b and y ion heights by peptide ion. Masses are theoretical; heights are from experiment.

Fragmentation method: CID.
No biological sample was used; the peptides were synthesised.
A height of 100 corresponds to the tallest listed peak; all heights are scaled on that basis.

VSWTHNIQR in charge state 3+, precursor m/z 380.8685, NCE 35
(175.12, 6) y1
(187.11, 15) b2
(265.66, 2) y4^2+
(303.18, 11) y2
(306.15, 1) b5^2+
(334.19, 6) y5^2+
(363.17, 18) b6^2+
(373.19, 4) b3
(416.26, 1) y3
(474.23, 2) b4
(477.75, 100) y7^2+
(521.26, 77) y8^2+
(530.30, 4) y4
(667.36, 1) y5
(768.41, 1) y6

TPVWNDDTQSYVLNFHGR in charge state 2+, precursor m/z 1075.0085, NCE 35
(369.20, 16) y3
(484.26, 10) b4
(516.27, 32) y4
(598.30, 7) b5
(630.31, 58) y5
(661.34, 2) y11^2+
(713.33, 26) b6
(718.85, 1) y12^2+
(743.39, 99) y6
(776.36, 4) y13^2+
(828.35, 35) b7
(833.38, 6) y14^2+
(842.46, 65) y7
(926.42, 98) y15^2+
(929.40, 6) b8
(959.44, 4) b16^2+
(975.96, 50) y16^2+
(987.95, 5) b17^2+
(1005.53, 45) y8
(1024.48, 29) y17^2+
(1057.46, 50) b9
(1092.56, 60) y9
(1144.49, 5) b10
(1220.62, 31) y10
(1307.55, 8) b11
(1321.66, 100) y11
(1406.62, 23) b12
(1436.69, 69) y12
(1519.71, 12) b13
(1551.72, 38) y13
(1633.75, 13) b14
(1665.76, 59) y14
(1780.82, 9) b15
(1851.84, 33) y15
(1917.88, 28) b16
(1950.91, 10) y16
(1974.90, 8) b17

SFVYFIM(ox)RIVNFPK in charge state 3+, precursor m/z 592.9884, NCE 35
(196.12, 1) y3^2+
(235.11, 16) b2
(244.17, 2) y2
(253.14, 2) y4^2+
(334.18, 7) b3
(359.22, 2) y6^2+
(391.23, 8) y3
(437.27, 25) y7^2+
(497.24, 19) b4
(505.28, 4) y4
(510.79, 12) y8^2+
(530.77, 14) b8^2+
(567.33, 9) y9^2+
(604.35, 9) y5
(636.84, 3) b10^2+
(640.86, 15) y10^2+
(644.31, 2) b5
(717.43, 3) y6
(722.39, 62) y11^2+
(757.39, 11) b6
(767.40, 5) b12^2+
(771.93, 100) y12^2+
(815.93, 3) b13^2+
(845.46, 5) y13^2+
(873.53, 1) y7
(904.43, 1) b7
(1020.57, 1) y8
(1060.53, 1) b8

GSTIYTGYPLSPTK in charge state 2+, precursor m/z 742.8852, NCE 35
(246.11, 1) b3
(248.16, 2) y2
(345.21, 31) y3
(359.19, 11) b4
(403.23, 1) y7^2+
(432.25, 22) y4
(482.26, 1) y9^2+
(522.26, 11) b5
(545.33, 2) y5
(563.79, 3) y10^2+
(620.33, 5) y11^2+
(623.30, 15) b6
(642.38, 100) y6
(670.86, 8) y12^2+
(680.33, 8) b7
(714.37, 2) y13^2+
(805.45, 32) y7
(843.39, 32) b8
(862.47, 81) y8
(940.44, 1) b9
(963.51, 81) y9
(1053.53, 14) b10
(1126.58, 86) y10
(1140.56, 28) b11
(1237.61, 1) b12
(1239.66, 5) y11
(1338.66, 2) b13
(1340.71, 1) y12

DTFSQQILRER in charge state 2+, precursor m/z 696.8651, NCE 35
(217.08, 1) b2
(304.16, 2) y2
(364.15, 1) b3
(407.75, 1) y6^2+
(451.18, 1) b4
(460.26, 1) y3
(471.78, 1) y7^2+
(515.29, 2) y8^2+
(545.29, 1) b9^2+
(573.35, 1) y4
(579.24, 1) b5
(588.83, 3) y9^2+
(609.81, 1) b10^2+
(639.35, 100) y10^2+
(686.43, 1) y5
(707.30, 1) b6
(814.49, 1) y6
(820.38, 1) b7
(933.47, 1) b8
(942.55, 1) y7
(1029.58, 1) y8
(1089.57, 2) b9
(1176.65, 1) y9
(1218.61, 8) b10
(1277.70, 1) y10

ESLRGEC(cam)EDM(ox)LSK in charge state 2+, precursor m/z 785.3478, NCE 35
(234.14, 11) y2
(330.17, 10) b3
(347.23, 6) y3
(481.21, 2) b8^2+
(486.27, 14) b4
(494.26, 55) y4
(514.21, 3) y8^2+
(543.29, 1) b5
(609.29, 18) y5
(612.24, 3) b10^2+
(620.77, 6) y10^2+
(672.33, 25) b6
(677.31, 5) y11^2+
(720.83, 63) y12^2+
(738.33, 4) y6
(832.36, 7) b7
(898.36, 12) y7
(961.40, 24) b8
(1076.43, 100) b9
(1084.43, 11) y9
(1223.47, 20) b10
(1336.55, 25) b11
(1423.58, 20) b12
(1440.65, 1) y12

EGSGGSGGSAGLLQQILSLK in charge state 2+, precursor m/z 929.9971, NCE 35
(260.20, 1) y2
(274.10, 1) b3
(331.12, 1) b4
(347.23, 25) y3
(388.15, 1) b5
(460.31, 26) y4
(475.18, 1) b6
(532.20, 1) b7
(573.40, 15) y5
(589.22, 1) b8
(592.37, 1) y11^2+
(635.89, 1) y12^2+
(664.40, 1) y13^2+
(676.25, 4) b9
(701.46, 30) y6
(736.43, 3) y15^2+
(747.29, 6) b10
(764.94, 6) y16^2+
(793.45, 12) y17^2+
(804.31, 2) b11
(829.51, 54) y7
(836.97, 12) y18^2+
(865.48, 1) y19^2+
(917.40, 7) b12
(942.60, 58) y8
(1030.48, 9) b13
(1055.68, 19) y9
(1112.70, 100) y10
(1158.54, 8) b14
(1183.74, 47) y11
(1270.77, 26) y12
(1286.60, 6) b15
(1327.79, 22) y13
(1384.82, 31) y14
(1399.68, 14) b16
(1471.85, 8) y15
(1512.77, 24) b17
(1528.87, 4) y16
(1585.89, 1) y17
(1599.80, 5) b18
(1712.88, 6) b19

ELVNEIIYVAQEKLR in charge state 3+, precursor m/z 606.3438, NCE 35
(175.12, 1) y1
(208.65, 1) y3^2+
(243.13, 2) b2
(273.17, 1) y4^2+
(288.20, 1) y2
(337.20, 2) y5^2+
(342.20, 1) b3
(372.72, 6) y6^2+
(416.30, 1) y3
(422.26, 4) y7^2+
(456.25, 1) b4
(503.79, 27) y8^2+
(545.34, 1) y4
(560.33, 27) y9^2+
(585.29, 1) b5
(616.87, 46) y10^2+
(673.40, 1) y5
(681.39, 30) y11^2+
(698.37, 1) b6
(738.41, 100) y12^2+
(744.44, 1) y6
(765.41, 1) b13^2+
(787.95, 26) y13^2+
(811.46, 1) b7
(843.50, 1) y7
(844.49, 1) y14^2+
(974.52, 1) b8
(1006.57, 1) y8
(1073.59, 1) b9
(1119.65, 1) y9

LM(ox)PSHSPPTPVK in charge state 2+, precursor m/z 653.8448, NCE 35
(246.18, 1) y2
(261.13, 12) b2
(319.70, 1) y6^2+
(335.15, 1) b6^2+
(343.23, 6) y3
(358.18, 1) b3
(363.21, 1) y7^2+
(431.74, 6) y8^2+
(432.21, 6) b8^2+
(444.28, 1) y4
(445.21, 1) b4
(475.26, 1) y9^2+
(482.73, 1) b9^2+
(523.79, 96) y10^2+
(531.26, 1) b10^2+
(541.33, 2) y5
(580.79, 3) b11^2+
(582.27, 5) b5
(597.30, 6) y11^2+
(638.39, 23) y6
(669.30, 9) b6
(725.42, 17) y7
(766.36, 1) b7
(862.48, 9) y8
(863.41, 2) b8
(949.51, 2) y9
(964.46, 8) b9
(1046.56, 100) y10
(1061.51, 1) b10
(1160.58, 4) b11
(1193.60, 1) y11